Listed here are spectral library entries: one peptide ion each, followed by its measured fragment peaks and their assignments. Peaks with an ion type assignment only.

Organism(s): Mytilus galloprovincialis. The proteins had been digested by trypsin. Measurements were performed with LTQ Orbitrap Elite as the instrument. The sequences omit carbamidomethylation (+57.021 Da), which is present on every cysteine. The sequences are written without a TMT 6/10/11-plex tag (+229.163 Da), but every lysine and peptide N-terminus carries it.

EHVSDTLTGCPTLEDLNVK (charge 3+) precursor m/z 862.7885
Masse 133.043, Int. 0.17 (C(cam) immonium)
Masse 230.170, Int. 1.00 (intact tag)
Masse 341.690, Int. 0.06 (b4++)
Masse 358.160, Int. 0.06 (int. LED)
Masse 359.213, Int. 0.13 (b1+)
Masse 376.276, Int. 0.51 (y1+)
Masse 468.276, Int. 0.10 (a2+)
Masse 475.344, Int. 0.23 (y2+)
Masse 496.272, Int. 0.52 (b2+)
Masse 556.261, Int. 0.08 (int. PTLED)
Masse 567.345, Int. 0.11 (a3+)
Masse 589.387, Int. 0.34 (y3+)
Masse 595.340, Int. 0.31 (b3+)
Masse 682.370, Int. 0.10 (b4+)
Masse 702.471, Int. 0.18 (y4+)
Masse 797.397, Int. 0.85 (b5+)
Masse 817.500, Int. 0.16 (y5+)
Masse 880.439, Int. 0.38 (b6-H2O+)
Masse 898.447, Int. 0.55 (b6+)
Masse 946.543, Int. 0.18 (y6+)
Masse 993.511, Int. 0.05 (b7-H2O+)
Masse 1011.531, Int. 0.16 (b7+)
Masse 1094.562, Int. 0.11 (b8-H2O+)
Masse 1169.594, Int. 0.14 (b9+)
Masse 1257.725, Int. 0.10 (y9+)
Reliability: near certain, 99%

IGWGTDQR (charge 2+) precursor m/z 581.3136
Masse 159.092, Int. 0.06 (W immonium)
Masse 175.119, Int. 0.22 (y1+)
Masse 230.170, Int. 1.00 (intact tag)
Masse 285.167, Int. 0.04 (y2-H2O+)
Masse 286.151, Int. 0.13 (y2-NH3+)
Masse 303.178, Int. 0.75 (y2+)
Masse 315.260, Int. 0.24 (a1+)
Masse 343.254, Int. 0.16 (b1+)
Masse 400.276, Int. 0.09 (b2+)
Masse 401.178, Int. 0.03 (y3-NH3+)
Masse 558.360, Int. 0.08 (a3+)
Masse 586.353, Int. 0.04 (b3+)
Masse 643.377, Int. 0.10 (b4+)
Masse 716.430, Int. 0.03 (a5+)
Masse 744.423, Int. 0.03 (b5+)
Masse 819.377, Int. 0.13 (y7+)
Masse 859.451, Int. 0.11 (b6+)
Masse 1161.620, Int. 0.05 (precursor+)
Reliability: near certain, 99%

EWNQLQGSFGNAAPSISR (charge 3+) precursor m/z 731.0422
Masse 101.070, Int. 0.13 (Q immonium)
Masse 120.081, Int. 0.41 (F immonium)
Masse 158.092, Int. 0.09 (y1-NH3+)
Masse 175.119, Int. 0.25 (y1+)
Masse 230.170, Int. 1.00 (intact tag)
Masse 331.217, Int. 0.13 (a1+)
Masse 359.213, Int. 0.21 (b1+)
Masse 545.291, Int. 0.29 (b2+)
Masse 559.319, Int. 0.15 (y5+)
Masse 659.335, Int. 0.40 (b3+)
Masse 701.393, Int. 0.17 (y7+)
Masse 759.396, Int. 0.25 (a4+)
Masse 787.393, Int. 0.77 (b4+)
Masse 815.438, Int. 0.08 (y8+)
Masse 872.457, Int. 0.19 (y9+)
Masse 900.476, Int. 0.13 (b5+)
Masse 1019.524, Int. 0.16 (y10+)
Masse 1163.575, Int. 0.16 (y12+)
Reliability: near certain, 99%

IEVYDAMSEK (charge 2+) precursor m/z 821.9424
Masse 136.076, Int. 0.07 (Y immonium)
Masse 230.170, Int. 1.00 (intact tag)
Masse 315.259, Int. 0.19 (a1+)
Masse 343.254, Int. 0.19 (b1+)
Masse 350.134, Int. 0.03 (int. YDA)
Masse 376.275, Int. 0.22 (y1+)
Masse 378.165, Int. 0.03 (int. VYD)
Masse 444.301, Int. 0.10 (a2+)
Masse 472.297, Int. 0.44 (b2+)
Masse 505.317, Int. 0.04 (y2+)
Masse 543.368, Int. 0.06 (a3+)
Masse 571.364, Int. 0.10 (b3+)
Masse 592.350, Int. 0.12 (y3+)
Masse 706.432, Int. 0.02 (a4+)
Masse 723.389, Int. 0.05 (y4+)
Masse 734.427, Int. 0.05 (b4+)
Masse 794.428, Int. 0.09 (y5+)
Masse 849.455, Int. 0.34 (b5+)
Masse 909.450, Int. 0.05 (y6+)
Masse 920.491, Int. 0.09 (b6+)
Reliability: near certain, 99%

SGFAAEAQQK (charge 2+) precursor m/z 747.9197
Masse 230.170, Int. 1.00 (intact tag)
Masse 289.206, Int. 0.05 (a1+)
Masse 317.201, Int. 0.11 (b1+)
Masse 374.223, Int. 0.08 (b2+)
Masse 376.276, Int. 0.19 (y1+)
Masse 487.305, Int. 0.04 (y2-NH3+)
Masse 493.297, Int. 0.15 (a3+)
Masse 504.333, Int. 0.13 (y2+)
Masse 521.292, Int. 0.17 (b3+)
Masse 564.336, Int. 0.08 (a4+)
Masse 592.329, Int. 0.22 (b4+)
Masse 632.390, Int. 0.08 (y3+)
Masse 635.368, Int. 0.05 (a5+)
Masse 663.366, Int. 0.15 (b5+)
Masse 703.427, Int. 0.07 (y4+)
Masse 764.415, Int. 0.08 (a6+)
Masse 792.407, Int. 0.29 (b6+)
Masse 832.470, Int. 0.03 (y5+)
Masse 863.446, Int. 0.11 (b7+)
Masse 974.549, Int. 0.10 (y7+)
Masse 991.498, Int. 0.07 (b8+)
Reliability: near certain, 99%